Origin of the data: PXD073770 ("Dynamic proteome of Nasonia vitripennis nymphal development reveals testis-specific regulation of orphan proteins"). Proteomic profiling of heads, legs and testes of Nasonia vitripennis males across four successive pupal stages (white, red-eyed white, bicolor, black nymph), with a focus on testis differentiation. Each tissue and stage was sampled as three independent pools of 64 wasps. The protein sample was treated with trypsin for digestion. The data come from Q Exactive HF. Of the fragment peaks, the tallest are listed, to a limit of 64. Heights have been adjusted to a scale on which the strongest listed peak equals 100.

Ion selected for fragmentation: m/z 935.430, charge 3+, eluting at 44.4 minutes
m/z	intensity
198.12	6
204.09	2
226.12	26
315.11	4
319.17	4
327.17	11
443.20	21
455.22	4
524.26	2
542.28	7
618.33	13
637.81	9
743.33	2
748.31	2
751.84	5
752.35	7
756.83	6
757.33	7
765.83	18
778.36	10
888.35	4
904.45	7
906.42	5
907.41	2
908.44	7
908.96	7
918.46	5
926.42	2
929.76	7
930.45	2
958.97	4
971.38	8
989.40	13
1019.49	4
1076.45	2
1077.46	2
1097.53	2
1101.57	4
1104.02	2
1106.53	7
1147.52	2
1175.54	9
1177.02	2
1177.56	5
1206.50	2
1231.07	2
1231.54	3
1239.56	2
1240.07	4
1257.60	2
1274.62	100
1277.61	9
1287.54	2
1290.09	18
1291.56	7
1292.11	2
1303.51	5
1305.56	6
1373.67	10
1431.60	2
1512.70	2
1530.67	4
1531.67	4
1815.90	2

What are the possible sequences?
PQTQGSC(cam)ETPGC(cam)KVPASLQC(cam)PTC(cam)LK [99%]

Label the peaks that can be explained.
1274.62 (y11), 226.12 (b2), 443.20 (PGC(cam)K internal), 1290.09 (y23²⁺), 765.83 (b14²⁺), 989.40 (b9), 618.33 (y5), 327.17 (b3), 1373.67 (y12), 778.36 (y6), 637.81 (y11²⁺), 1175.54 (y21²⁺), 971.38 (b9-H2O), 908.44 (y16²⁺), 1106.53 (y9), 757.33 (b14-NH3²⁺), 929.76 (parent-NH3³⁺), 542.28 (PGC(cam)KV internal), 198.12 (a2), 756.83 (b14-H2O²⁺), 906.42 (y7), 1177.56 (y10), 1303.51 (b12), 455.22 (b4), 958.97 (y17²⁺), 888.35 (b8), 315.11 (PGC(cam) internal), 1531.67 (b14 13C), 1019.49 (y8), 1530.67 (b14), 1431.60 (b13), 1231.07 (y22-NH3²⁺), 1815.90 (y16), 1257.60 (y11-NH3), 1239.56 (y22²⁺)

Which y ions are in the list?
y5, y6, y7, y8, y9, y10, y11, y12, y16, y17, y21, y22 and y23.